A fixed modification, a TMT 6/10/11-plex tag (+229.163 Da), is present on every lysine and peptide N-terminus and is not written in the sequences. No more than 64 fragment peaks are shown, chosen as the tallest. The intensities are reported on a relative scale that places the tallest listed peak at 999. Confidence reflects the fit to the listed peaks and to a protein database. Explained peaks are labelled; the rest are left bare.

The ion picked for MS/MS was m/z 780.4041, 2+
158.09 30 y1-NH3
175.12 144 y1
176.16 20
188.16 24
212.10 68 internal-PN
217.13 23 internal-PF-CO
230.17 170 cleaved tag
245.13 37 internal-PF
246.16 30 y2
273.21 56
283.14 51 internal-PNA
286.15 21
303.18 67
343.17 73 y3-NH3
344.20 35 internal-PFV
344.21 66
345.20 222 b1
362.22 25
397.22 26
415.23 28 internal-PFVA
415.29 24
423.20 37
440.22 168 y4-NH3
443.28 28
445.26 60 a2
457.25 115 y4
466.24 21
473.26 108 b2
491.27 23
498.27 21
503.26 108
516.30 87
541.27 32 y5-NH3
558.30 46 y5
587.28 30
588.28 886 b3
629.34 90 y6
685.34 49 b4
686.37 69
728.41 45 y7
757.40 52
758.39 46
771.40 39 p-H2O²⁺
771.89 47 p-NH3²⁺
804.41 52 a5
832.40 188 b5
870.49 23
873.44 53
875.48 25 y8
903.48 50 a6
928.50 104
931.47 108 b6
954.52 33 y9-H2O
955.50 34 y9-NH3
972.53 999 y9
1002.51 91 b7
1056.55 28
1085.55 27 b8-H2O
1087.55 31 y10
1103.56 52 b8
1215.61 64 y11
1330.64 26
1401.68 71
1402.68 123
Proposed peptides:
* DQDPFVATPNAR - 99%
PTMs: only the fixed ones; Theoretical neutral mass: 1558.7943 Da; Precursor error: -0.4 ppm; Protein match: GM14617p (Mccc1, Q9V9T5); Residues: 508-519; Precursor neutral mass: 1558.794 Da; Residues the ladder does not order: P9-N10
Looks chimeric with: NVQDAIADAEQR, charge 2, m/z 779.90; its peaks: y2 303.18, b2 443.28, y4 503.26, b4 686.37, b5 757.40, b6 870.49, y8 873.44, b8 1056.55

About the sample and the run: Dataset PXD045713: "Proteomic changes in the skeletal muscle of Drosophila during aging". Source species: Drosophila melanogaster. Recorded for this sample: run type: fraction series; strain: w1118; material: thorax (skeletal muscle), male; mixed conditions: age 1 week and 8 weeks; fraction: 1. The digesting enzyme was trypsin. Instrument and fragmentation method: Orbitrap Fusion, HCD.